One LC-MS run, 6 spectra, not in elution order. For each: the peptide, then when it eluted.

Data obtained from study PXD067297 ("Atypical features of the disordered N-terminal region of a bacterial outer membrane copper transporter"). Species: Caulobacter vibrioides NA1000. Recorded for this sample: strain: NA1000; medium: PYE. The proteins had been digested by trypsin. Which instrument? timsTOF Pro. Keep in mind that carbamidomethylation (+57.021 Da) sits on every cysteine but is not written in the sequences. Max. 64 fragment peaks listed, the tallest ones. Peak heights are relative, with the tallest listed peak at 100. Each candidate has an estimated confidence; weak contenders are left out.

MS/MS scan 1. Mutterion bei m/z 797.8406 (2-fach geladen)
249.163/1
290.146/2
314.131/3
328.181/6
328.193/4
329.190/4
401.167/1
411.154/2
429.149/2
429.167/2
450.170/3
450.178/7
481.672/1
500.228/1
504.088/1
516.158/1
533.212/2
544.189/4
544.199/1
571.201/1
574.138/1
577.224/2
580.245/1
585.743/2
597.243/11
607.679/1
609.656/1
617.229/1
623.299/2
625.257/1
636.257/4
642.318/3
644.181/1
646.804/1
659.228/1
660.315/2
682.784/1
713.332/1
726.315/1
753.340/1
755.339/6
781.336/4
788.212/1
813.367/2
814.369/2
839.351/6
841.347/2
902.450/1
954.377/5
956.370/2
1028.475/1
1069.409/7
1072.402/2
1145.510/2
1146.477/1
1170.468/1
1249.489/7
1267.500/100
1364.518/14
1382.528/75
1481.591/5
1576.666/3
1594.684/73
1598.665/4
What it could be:
1. LVDPTDDGGQFCDR (confidence 99%)
Peak annotations: y2 at 290.146; b3 at 328.181; y3 at 450.178; y10-NH3++ at 577.224; y4 at 597.243; b6-H2O at 623.299; y11-H2O++ at 625.257; b8 at 813.367; y7 at 839.351; y8 at 954.377; y9 at 1069.409; b11 at 1145.510; y10 at 1170.468; y11-H2O at 1249.489; y11 at 1267.500; y12-H2O at 1364.518; y12 at 1382.528; y13 at 1481.591; precursor at 1594.684
tR = 25.6 min

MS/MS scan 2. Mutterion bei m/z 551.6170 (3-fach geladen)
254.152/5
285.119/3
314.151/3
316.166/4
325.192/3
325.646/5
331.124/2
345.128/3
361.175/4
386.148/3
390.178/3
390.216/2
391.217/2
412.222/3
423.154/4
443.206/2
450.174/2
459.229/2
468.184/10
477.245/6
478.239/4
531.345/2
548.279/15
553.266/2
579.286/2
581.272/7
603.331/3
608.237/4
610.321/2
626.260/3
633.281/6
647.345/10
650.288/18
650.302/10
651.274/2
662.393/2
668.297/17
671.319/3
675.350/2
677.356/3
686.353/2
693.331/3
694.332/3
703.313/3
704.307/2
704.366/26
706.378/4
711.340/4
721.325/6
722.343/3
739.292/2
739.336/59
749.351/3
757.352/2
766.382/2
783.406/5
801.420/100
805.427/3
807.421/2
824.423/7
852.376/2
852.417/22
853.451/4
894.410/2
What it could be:
1. HGSADLSAIPGVASGGTR (confidence 99%)
Peak annotations: internal-PGV at 254.152; y3-NH3 at 316.166; b7-H2O++ at 325.646; internal-GSAD at 331.124; y4 at 390.216; b5-H2O at 450.174; y5-H2O at 459.229; b5 at 468.184; y5 at 477.245; y6 at 548.279; b6 at 581.272; y7 at 647.345; b7-H2O at 650.288; b7 at 668.297; y15-H2O++ at 677.356; y15++ at 686.353; y8 at 704.366; a8 at 711.340; b8-H2O at 721.325; b8 at 739.336; y9-H2O at 783.406; y9 at 801.420; a9 at 824.423; b9 at 852.417
tR = 28.4 min

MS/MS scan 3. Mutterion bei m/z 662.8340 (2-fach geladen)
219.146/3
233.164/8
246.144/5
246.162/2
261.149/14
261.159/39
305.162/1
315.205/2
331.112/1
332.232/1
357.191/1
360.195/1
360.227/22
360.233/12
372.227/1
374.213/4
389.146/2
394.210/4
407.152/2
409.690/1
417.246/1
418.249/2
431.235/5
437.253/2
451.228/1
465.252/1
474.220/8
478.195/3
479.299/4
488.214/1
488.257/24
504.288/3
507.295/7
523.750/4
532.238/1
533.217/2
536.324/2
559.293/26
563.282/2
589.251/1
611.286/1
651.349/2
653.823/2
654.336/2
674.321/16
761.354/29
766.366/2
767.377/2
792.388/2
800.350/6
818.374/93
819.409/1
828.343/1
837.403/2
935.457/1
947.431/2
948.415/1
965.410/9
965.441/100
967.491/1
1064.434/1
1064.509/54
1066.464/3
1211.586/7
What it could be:
1. LFVFGSDAGGQAR (confidence 99%)
Peak annotations: a2 at 233.164; b2 at 261.159; a3 at 332.232; y3-NH3 at 357.191; b3 at 360.227; y3 at 374.213; internal-FVF at 394.210; internal-FGSD at 407.152; y9++ at 409.690; y4 at 431.235; y10-H2O++ at 474.220; a4 at 479.299; y5 at 488.257; b4 at 507.295; y11-H2O++ at 523.750; y6 at 559.293; b6 at 651.349; precursor-H2O++ at 653.823; y7 at 674.321; y8 at 761.354; y9 at 818.374; b8-H2O at 819.409; y10-H2O at 947.431; y10-NH3 at 948.415; y10 at 965.441; y11 at 1064.509; y12 at 1211.586
tR = 37.2 min

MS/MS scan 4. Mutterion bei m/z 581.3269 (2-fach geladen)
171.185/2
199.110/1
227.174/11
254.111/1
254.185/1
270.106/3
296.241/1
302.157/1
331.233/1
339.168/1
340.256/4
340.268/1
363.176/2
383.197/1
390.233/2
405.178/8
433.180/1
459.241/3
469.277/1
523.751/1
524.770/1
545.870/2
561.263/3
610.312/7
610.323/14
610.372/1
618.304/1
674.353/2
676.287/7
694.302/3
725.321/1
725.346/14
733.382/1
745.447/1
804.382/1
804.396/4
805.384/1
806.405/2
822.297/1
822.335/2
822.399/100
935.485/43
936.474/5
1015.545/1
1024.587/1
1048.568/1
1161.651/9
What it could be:
1. LLLPDGYKDK (confidence 99%)
Peak annotations: b2 at 227.174; internal-PDG at 270.106; b3 at 340.256; y6++ at 363.176; y3 at 390.233; y8-H2O++ at 459.241; internal-PDGYK at 561.263; y5 at 610.323; y6 at 725.346; y7-H2O at 804.382; y7-NH3 at 805.384; y7 at 822.399; y8 at 935.485; b9 at 1015.545; y9 at 1048.568; precursor at 1161.651
tR = 27.4 min

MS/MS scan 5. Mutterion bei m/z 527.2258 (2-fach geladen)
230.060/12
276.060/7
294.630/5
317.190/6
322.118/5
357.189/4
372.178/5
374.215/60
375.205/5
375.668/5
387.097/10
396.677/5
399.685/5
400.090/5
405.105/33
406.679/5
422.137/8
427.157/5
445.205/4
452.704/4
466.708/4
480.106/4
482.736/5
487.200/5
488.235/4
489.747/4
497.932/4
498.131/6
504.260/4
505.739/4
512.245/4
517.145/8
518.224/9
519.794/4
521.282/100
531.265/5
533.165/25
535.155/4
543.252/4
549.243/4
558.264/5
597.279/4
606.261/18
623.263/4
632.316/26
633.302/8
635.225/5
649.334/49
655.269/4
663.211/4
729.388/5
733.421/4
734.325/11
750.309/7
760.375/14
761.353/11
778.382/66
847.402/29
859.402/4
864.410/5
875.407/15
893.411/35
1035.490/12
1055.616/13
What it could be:
1. CDEQFGAAR (confidence 99%)
Peak annotations: b2 at 276.060; y3 at 317.190; y4-NH3 at 357.189; y4 at 374.215; b3-H2O at 387.097; b3 at 405.105; y5-NH3 at 504.260; precursor-H2O++ at 518.224; y5 at 521.282; b4 at 533.165; y6-NH3 at 632.316; y6 at 649.334; b5-NH3 at 663.211; y7-H2O at 760.375; y7-NH3 at 761.353; y7 at 778.382; y8-H2O at 875.407; y8 at 893.411
Probably mixed in: GM[Oxidation]IQGQDMR (2+), giving y4 at 549.243; y5 at 606.261; y6 at 734.325; y7 at 847.402
tR = 14.1 min

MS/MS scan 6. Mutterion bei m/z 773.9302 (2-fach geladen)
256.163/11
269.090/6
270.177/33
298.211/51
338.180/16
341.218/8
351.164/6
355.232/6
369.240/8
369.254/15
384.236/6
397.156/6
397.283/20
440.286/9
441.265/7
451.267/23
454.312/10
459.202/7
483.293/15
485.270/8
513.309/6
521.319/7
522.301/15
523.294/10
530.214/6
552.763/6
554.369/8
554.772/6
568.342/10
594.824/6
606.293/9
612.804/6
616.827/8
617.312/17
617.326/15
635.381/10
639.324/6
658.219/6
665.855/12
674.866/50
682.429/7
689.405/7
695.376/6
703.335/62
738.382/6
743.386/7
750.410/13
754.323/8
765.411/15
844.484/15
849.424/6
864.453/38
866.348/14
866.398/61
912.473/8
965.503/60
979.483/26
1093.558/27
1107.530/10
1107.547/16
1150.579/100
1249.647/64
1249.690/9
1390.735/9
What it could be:
1. VVVVGQTNDIALYR (confidence 99%)
Peak annotations: internal-VVG at 256.163; b3 at 298.211; y2 at 338.180; internal-VVVG at 355.232; b4 at 397.283; y3 at 451.267; y4 at 522.301; y5 at 635.381; y12-H2O++ at 665.855; y12++ at 674.866; y6 at 750.410; precursor-NH3++ at 765.411; y7 at 864.453; b9 at 912.473; y8 at 965.503; y9 at 1093.558; y10 at 1150.579; y11 at 1249.647
Probably mixed in: GVLVAQIYPGSSAER (2+), giving b5 at 440.286; b6 at 568.342; y7 at 703.335; b8 at 844.484; y8 at 866.398; y9 at 979.483; y10 at 1107.530
tR = 36.2 min